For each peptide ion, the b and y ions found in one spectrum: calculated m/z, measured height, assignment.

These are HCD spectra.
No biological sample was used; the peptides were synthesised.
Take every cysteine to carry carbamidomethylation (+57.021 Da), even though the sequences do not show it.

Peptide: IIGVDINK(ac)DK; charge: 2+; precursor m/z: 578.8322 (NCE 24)
227.175 37 b2
262.140 1 y2
284.197 11 b3
383.265 4 b4
432.245 1 y3
465.748 2 y8++
498.292 2 b5
522.290 15 y9++
546.288 6 y4
659.372 5 y5
774.399 24 y6
873.468 5 y7
930.489 100 y8
1043.573 6 y9

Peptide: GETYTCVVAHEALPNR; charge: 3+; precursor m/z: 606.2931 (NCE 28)
175.119 5 y1
187.071 33 b2
288.119 16 b3
386.215 21 y3
418.722 10 y7++
454.241 8 y8++
499.299 6 y4
503.775 9 y9++
553.309 11 y10++
570.336 12 y5
633.325 36 y11++
683.848 100 y12++
699.378 14 y6
765.380 46 y13++
815.904 49 y14++
836.437 13 y7
907.474 13 y8
1006.543 10 y9
1105.611 3 y10

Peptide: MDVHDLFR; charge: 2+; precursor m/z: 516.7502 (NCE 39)
175.119 33 y1
247.075 39 b2
322.187 11 y2
344.182 100 y5++
346.143 1 b3
393.716 7 y6++
435.271 63 y3
451.230 5 y7++
483.202 2 b4
550.298 89 y4
598.229 4 b5
687.357 47 y5
786.426 14 y6
901.453 14 y7

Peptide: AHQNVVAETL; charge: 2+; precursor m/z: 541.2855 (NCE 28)
132.102 60 y1
209.103 17 b2
233.150 98 y2
325.174 12 b6++
337.162 9 b3
360.693 17 b7++
362.192 7 y3
451.205 11 b4
550.273 63 b5
649.342 76 b6
720.379 58 b7
849.421 100 b8
950.469 22 b9

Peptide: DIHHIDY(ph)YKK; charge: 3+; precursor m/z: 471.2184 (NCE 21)
147.113 6 y1
229.118 7 b2
252.122 1 b4++
308.664 3 b5++
341.154 4 y4++
366.177 10 b3
455.210 10 y6++
487.692 2 b7++
503.236 8 b4
523.739 12 y7++
592.268 100 y8++
633.271 5 b9++
681.301 5 y4
731.347 2 b6
796.328 7 y5
909.412 3 y6
1137.440 4 b8

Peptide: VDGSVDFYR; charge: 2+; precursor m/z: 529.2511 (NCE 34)
175.119 12 y1
215.103 33 b2
272.124 8 b3
338.182 6 y2
359.156 5 b4
485.251 40 y3
600.278 44 y4
699.346 30 y5
786.378 14 y6
843.400 100 y7
958.427 80 y8

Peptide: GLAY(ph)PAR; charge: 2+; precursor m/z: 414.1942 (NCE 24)
171.113 26 b2
175.119 4 y1
242.150 10 b3
329.141 50 y5++
343.209 41 y3
385.683 10 y6++
485.180 4 b4
586.238 24 y4
657.276 100 y5

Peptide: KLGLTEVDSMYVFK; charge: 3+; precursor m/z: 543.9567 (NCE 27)
147.113 14 y1
197.128 4 y3++
242.186 3 b2
278.660 2 y4++
294.181 24 y2
321.695 3 b6++
344.180 1 y5++
371.229 2 b7++
387.696 4 y6++
393.250 16 y3
428.742 2 b8++
445.210 4 y7++
472.258 3 b9++
494.744 3 y8++
513.340 13 b5
556.313 42 y4
619.310 1 b11++
642.382 100 b6
687.353 21 y5
741.451 15 b7
774.385 41 y6
856.477 12 b8
889.412 69 y7
943.509 8 b9
988.481 10 y8
1074.550 3 b10
1237.613 2 b11

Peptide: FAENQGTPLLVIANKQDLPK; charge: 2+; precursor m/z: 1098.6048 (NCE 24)
147.113 5 y1
219.113 3 b2
244.166 41 y2
357.250 25 y3
462.198 6 b4
472.277 8 y4
590.257 17 b5
600.335 10 y5
647.278 5 b6
724.945 9 y13++
728.430 4 y6
748.326 35 b7
803.980 5 y15++
842.473 14 y7
868.009 4 y16++
913.510 28 y8
920.484 5 b17++
925.031 15 y17++
958.463 4 b9
977.026 6 b18++
989.552 18 y18++
1025.071 3 y19++
1025.552 5 b19++
1026.594 36 y9
1071.547 10 b10
1125.663 32 y10
1170.615 10 b11
1238.747 19 y11
1283.699 7 b12
1448.884 100 y13
1549.931 8 y14
1606.953 21 y15
1839.960 12 b17
1953.044 9 b18

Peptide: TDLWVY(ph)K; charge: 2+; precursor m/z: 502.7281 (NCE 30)
147.113 28 y1
217.082 64 b2
330.166 12 b3
390.142 86 y2
394.691 3 y5++
489.211 100 y3
516.245 2 b4
675.290 100 y4
788.374 49 y5
903.401 11 y6

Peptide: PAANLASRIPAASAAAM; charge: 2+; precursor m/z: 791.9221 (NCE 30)
150.058 45 y1
169.097 51 b2
221.095 48 y2
240.134 63 b3
292.133 8 y3
354.177 41 b4
363.170 5 y4
391.219 8 b8++
447.761 20 b9++
467.261 29 b5
496.288 13 b10++
531.806 44 b11++
538.298 9 b6
558.795 4 y12++
567.325 60 b12++
610.841 95 b13++
625.330 11 b7
646.359 100 b14++
681.878 92 b15++
689.329 29 y8
717.397 20 b16++
781.432 39 b8
894.516 89 b9
991.568 5 b10
1045.546 25 y11
1062.605 21 b11
1116.583 44 y12
1133.643 31 b12
1220.675 24 b13
1229.667 13 y13
1291.712 31 b14
1343.710 12 y14
1362.749 17 b15
1414.747 15 y15

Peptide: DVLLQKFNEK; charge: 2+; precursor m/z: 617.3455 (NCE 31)
147.113 24 y1
215.103 100 b2
276.155 7 y2
328.187 73 b3
390.198 15 y3
397.214 5 y6++
441.271 12 b4
453.756 34 y7++
510.298 98 y8++
537.267 36 y4
559.832 18 y9++
665.362 45 y5
793.420 72 y6
844.493 3 b7
906.504 79 y7
958.536 5 b8
1019.588 49 y8
1087.578 7 b9

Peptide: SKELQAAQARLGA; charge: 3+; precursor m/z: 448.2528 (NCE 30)
147.076 5 y2
173.092 1 b3++
216.134 9 b2
260.160 3 y3
293.663 13 b5++
308.182 2 y6++
329.182 10 b6++
343.701 3 y7++
345.177 9 b3
364.701 2 b7++
416.262 11 y4
443.249 1 y9++
458.261 10 b4
487.299 67 y5
542.299 4 b10++
586.320 12 b5
615.357 100 y6
627.352 2 b12++
657.357 31 b6
686.394 30 y7
728.394 7 b7
757.432 19 y8